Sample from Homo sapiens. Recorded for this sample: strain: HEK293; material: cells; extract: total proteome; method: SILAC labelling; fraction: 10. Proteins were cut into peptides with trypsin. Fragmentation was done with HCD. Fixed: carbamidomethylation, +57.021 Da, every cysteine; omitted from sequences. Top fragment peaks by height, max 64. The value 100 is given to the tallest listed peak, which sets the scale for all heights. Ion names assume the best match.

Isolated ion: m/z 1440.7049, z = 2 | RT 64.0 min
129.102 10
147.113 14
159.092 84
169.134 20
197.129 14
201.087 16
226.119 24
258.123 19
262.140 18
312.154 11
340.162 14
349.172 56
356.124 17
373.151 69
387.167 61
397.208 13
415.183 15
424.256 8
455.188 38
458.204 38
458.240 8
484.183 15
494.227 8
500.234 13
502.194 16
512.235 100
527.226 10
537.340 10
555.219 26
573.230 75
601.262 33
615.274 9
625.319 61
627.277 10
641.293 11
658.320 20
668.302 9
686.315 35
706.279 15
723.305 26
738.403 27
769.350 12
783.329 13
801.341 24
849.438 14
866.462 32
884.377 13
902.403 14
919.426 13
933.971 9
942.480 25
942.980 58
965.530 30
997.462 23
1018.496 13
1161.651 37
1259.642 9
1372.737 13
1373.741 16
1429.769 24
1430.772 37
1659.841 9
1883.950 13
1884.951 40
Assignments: 147.113 -> y(1), 262.140 -> y(2), 349.172 -> y(3), 512.235 -> y(4), 625.319 -> y(5), 738.403 -> y(6), 866.462 -> y(7), 965.530 -> y(8), 1161.651 -> y(10), 1372.737 -> y(12), 1429.769 -> y(13), 1883.950 -> y(17), 942.480 -> y(17)^2, 201.087 -> b(2), 387.167 -> b(3), 458.204 -> b(4), 573.230 -> b(5), 686.315 -> b(6), 801.341 -> b(7), 997.462 -> b(9), 129.102 -> y(1)-H2O, 494.227 -> y(4)-H2O, 849.438 -> y(7)-NH3, 933.971 -> y(17)-NH3^2, 555.219 -> b(5)-H2O, 668.302 -> b(6)-H2O, 783.329 -> b(7)-H2O, 658.320 -> a(6), 169.134 -> internal PV-CO, 197.129 -> internal PV, 226.119 -> internal PQ, 258.123 -> internal WA, 312.154 -> internal DPV, 340.162 -> internal PQN, 373.151 -> internal WAD, 415.183 -> internal ADID, 424.256 -> internal PVVQ, 455.188 -> internal PQND, 502.194 -> internal EWAD, 537.340 -> internal PVVQI, 159.092 -> W immonium, 1373.741 -> y(12) iso1, 1430.772 -> y(13) iso1
Likeliest peptide: AEWADIDPVPQNDGPNPVVQIIYSDK
Estimated confidence: 0.99
Modified residues: none
Formula: C129H194N32O43
Theoretical neutral mass: 2879.3978 Da
Protein: Protein farnesyltransferase/geranylgeranyltransferase type-1 subunit alpha (FNTA, P49354)
Protein's organism: Homo sapiens
Neutral mass: 2879.395 Da